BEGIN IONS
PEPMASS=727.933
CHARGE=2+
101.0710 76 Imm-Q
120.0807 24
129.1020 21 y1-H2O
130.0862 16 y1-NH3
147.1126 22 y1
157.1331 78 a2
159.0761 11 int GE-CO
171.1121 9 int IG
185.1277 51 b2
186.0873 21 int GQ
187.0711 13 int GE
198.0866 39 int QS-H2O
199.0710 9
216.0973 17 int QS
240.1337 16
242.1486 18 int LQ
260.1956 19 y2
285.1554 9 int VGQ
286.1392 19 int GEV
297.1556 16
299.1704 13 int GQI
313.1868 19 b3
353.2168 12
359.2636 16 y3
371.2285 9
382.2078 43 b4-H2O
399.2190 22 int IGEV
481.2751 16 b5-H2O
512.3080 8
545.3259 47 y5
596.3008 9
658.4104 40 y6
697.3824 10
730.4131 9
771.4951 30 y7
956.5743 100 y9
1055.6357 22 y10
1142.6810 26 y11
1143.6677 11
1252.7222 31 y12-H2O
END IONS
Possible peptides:
  ALQSVGQIIGEVLK: 99%
Elemental formula: C65H115N17O20
Theoretical neutral mass: 1453.8504 Da
Backbone bonds with an ion: 10 of 13
Observed mass: 1453.851 Da

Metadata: organism=Saccharomycopsis capsularis. Experimental condition: strain: Y-17639; genotype: wild type; material: cells; medium: YM agar; time: 24 days; condition: sporulation. Cleaved with trypsin. The data come from Q Exactive. Processing: isotope clusters collapsed and converted to charge 1; other peaks left as measured.